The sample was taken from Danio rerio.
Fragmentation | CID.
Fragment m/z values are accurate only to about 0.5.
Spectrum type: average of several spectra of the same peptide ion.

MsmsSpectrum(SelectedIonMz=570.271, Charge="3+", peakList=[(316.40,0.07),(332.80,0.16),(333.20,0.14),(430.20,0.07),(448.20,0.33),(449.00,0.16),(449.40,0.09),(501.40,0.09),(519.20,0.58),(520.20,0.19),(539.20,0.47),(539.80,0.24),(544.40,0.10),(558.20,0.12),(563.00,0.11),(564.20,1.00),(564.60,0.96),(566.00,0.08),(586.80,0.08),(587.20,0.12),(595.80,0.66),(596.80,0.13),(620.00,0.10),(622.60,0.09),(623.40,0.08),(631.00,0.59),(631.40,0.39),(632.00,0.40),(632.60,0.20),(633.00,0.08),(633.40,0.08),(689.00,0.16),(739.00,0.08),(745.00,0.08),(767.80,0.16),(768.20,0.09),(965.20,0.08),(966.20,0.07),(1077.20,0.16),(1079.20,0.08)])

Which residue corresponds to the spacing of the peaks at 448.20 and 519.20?
The spacing of 71.00 matches alanine (A), whose residue mass is 71.04.

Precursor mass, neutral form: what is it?
The m/z less the proton mass (1.00728), all multiplied by 3, is 1707.791 Da.

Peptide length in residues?
The peptide is 15 residues long.

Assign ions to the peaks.
  333.20 y3 +GTR
  448.20 y4 +D
  519.20 y5 +A
  316.40 y6++ +L
  620.00 b5
  1077.20 b9
  539.20 b9++
  595.80 b10++ +L
  631.00 b11++ +A
  767.80 b14++ +DGT
  430.20 y4-H2O
  586.80 b10-H2O++
  689.00 b12++ or b6-H2O
  564.20 parent-H2O+++
  520.20 y5 13C

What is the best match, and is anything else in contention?
TLC(cam)MNSEQILADGTR
Match probability: 99%

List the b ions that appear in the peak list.
b5, b9, b10, b11 and b14.

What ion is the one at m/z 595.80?
Ion b10++ is the peak at m/z 595.80: the first 10 residues (TLCMNSEQIL), charge 2+.

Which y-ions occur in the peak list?
y3, y4, y5 and y6.